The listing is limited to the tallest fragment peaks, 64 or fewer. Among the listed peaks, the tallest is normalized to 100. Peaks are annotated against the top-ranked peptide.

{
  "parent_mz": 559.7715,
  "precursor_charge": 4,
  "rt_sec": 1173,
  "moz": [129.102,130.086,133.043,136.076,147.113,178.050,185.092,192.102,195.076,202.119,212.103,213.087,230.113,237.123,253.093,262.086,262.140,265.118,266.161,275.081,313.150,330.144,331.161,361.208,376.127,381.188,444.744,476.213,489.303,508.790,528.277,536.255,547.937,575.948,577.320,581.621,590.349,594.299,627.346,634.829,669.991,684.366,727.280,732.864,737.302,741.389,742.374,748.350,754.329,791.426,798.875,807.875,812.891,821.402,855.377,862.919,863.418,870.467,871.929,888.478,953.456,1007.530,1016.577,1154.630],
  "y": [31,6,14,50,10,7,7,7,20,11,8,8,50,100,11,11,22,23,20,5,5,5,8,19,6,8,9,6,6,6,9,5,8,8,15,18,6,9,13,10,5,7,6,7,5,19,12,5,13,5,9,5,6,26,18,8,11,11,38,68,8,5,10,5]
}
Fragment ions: 129.10 [y1-H2O] | 130.09 [y1-NH3] | 133.04 [immonium C(cam)] | 136.08 [immonium Y] | 147.11 [y1] | 185.09 [internal PS] | 202.12 [a2] | 212.10 [b2-H2O] | 213.09 [b2-NH3] | 230.11 [b2] | 237.12 [internal TY-CO] | 253.09 [internal DH] | 262.09 [internal TC[Carbamidomethyl]] | 262.14 [y2] | 265.12 [internal TY] | 266.16 [internal HK] | 275.08 [internal C[Carbamidomethyl]N] | 313.15 [b3-H2O] | 331.16 [b3] | 361.21 [y3] | 376.13 [internal TC[Carbamidomethyl]N] | 381.19 [internal DHK] | 444.74 [y8++] | 476.21 [b4-H2O] | 489.30 [y4] | 508.79 [y9++] | 528.28 [internal PSNTK] | 547.94 [y14+++] | 577.32 [y10++] | 581.62 [y15+++] | 590.35 [y5] | 627.35 [internal PSNTKV] | 634.83 [y11++] | 684.37 [y12++] | 741.39 [y13++] | 791.43 [y7] | 812.89 [y14-NH3++] | 821.40 [y14++] | 862.92 [y15-H2O++] | 863.42 [y15-NH3++] | 870.47 [y8-H2O] | 871.93 [y15++] | 888.48 [y8] | 953.46 [y16++] | 1016.58 [y9]
First choice: TQTYTC[Carbamidomethyl]NVDHKPSNTKVDK (99%)
Modified residues: carbamidomethylation on C6
Calculated mass: 2235.0590 Da
Explained intensity: 83%
From protein: Immunoglobulin heavy constant gamma 2 (IGHG2, P01859)
Organism: Homo sapiens

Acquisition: The sample was sourced from Homo sapiens. The sample: clinical group: histologically normal; time: fetal; material: gut; extract: basic reversed-phase peptide fractionation; method: basic reversed-phase fractionation, LTQ Orbitrap Elite; fraction: 12. The technique used to fragment the peptides was HCD.